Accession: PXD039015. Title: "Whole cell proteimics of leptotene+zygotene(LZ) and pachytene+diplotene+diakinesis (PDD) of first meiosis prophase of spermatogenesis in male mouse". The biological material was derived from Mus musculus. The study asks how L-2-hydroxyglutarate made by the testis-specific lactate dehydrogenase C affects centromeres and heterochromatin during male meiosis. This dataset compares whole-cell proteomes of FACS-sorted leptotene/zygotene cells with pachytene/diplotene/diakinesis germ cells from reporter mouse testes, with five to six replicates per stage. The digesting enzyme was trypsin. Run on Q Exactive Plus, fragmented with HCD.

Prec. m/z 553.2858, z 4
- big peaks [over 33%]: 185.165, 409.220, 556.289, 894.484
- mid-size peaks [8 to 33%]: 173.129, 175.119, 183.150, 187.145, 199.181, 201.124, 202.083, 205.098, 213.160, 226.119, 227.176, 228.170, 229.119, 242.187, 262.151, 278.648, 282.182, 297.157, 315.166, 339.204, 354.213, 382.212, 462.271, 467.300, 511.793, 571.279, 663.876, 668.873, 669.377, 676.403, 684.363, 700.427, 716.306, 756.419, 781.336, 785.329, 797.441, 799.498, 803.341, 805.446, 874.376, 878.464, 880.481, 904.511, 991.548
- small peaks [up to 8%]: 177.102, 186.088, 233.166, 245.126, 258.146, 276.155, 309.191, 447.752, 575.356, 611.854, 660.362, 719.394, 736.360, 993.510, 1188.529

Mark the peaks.
173.129 (int. SL-28); 175.119 (y1); 186.088 (int. AN); 201.124 (int. SL); 202.083 (int. NS); 226.119 (int. PGA); 228.170 (b2); 242.187 (int. LK); 245.126 (y2-17); 258.146 (int. KE); 262.151 (y2); 278.648 (y4(2+)); 297.157 (int. NSL-18); 315.166 (int. NSL); 339.204 (b3-18); 354.213 (int. KPGA); 409.220 (y3); 447.752 (y8(2+)); 511.793 (y9(2+)); 556.289 (y4); 611.854 (y11(2+)); 660.362 (y12-17(2+)); 668.873 (y12(2+)); 669.377 (y5); 716.306 (b6); 785.329 (b7-18); 797.441 (y7); 803.341 (b7); 874.376 (b8); 894.484 (y8); 1188.529 (b11)

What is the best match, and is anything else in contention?
VKEEDDSANSLKPGALFFSR [firm, 99%]